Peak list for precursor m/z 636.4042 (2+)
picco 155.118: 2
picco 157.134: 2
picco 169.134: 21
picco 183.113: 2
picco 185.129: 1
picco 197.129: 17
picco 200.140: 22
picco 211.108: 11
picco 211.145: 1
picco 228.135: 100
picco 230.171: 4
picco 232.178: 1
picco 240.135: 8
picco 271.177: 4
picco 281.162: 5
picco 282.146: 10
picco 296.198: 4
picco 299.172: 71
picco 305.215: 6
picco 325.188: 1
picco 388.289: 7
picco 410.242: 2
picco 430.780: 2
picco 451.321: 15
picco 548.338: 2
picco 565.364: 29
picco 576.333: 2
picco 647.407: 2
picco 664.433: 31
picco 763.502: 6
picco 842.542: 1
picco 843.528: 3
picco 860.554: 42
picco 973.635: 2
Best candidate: NLAIPVVNK(tmtpro)
Confidence: 99%
Could also be: none
Molecular formula: C52[13C]7H103N13[15N]2O15
Precursor mass error: +0.4 ppm
Intensity explained: 93%
Cleavages seen: 7 of 8
Neutral mass: 1270.794 Da
Assignments: int(LA-CO) 157.13; int(PV-CO) 169.13; int(LA) 185.13; int(PV) 197.13; a2 200.14; b2-NH3 211.11; int(IP) 211.15; b2 228.14; a3 271.18; b3-H2O 281.16; b3-NH3 282.15; int(PVV) 296.20; b3 299.17; whole tag 305.22; int(PVVN) 410.24; y5²⁺ 430.78; y1 451.32; y2-NH3 548.34; y2 565.36; y3-NH3 647.41; y3 664.43; y4 763.50; y5-NH3 843.53; y5 860.55; y6 973.64

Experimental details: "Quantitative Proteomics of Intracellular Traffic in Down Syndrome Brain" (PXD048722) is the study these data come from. Species of origin: Mus musculus. The study asks whether chronic fluoxetine treatment in young adulthood changes the synaptic proteome of the cerebral cortex in the Ts65Dn Down syndrome mouse model compared with euploid littermates. Male trisomic and euploid mice received fluoxetine or water from 28 to 88 days of age (4 per group), and synaptic fractions were compared by multiplexed quantitative proteomics. Sample conditions: strain: Ts65Dn x B6C3F1 offspring; material: cerebral cortex synaptic fraction; extract: Triton-insoluble synaptic fraction. The sample was digested using trypsin. These spectra were measured on Orbitrap Fusion.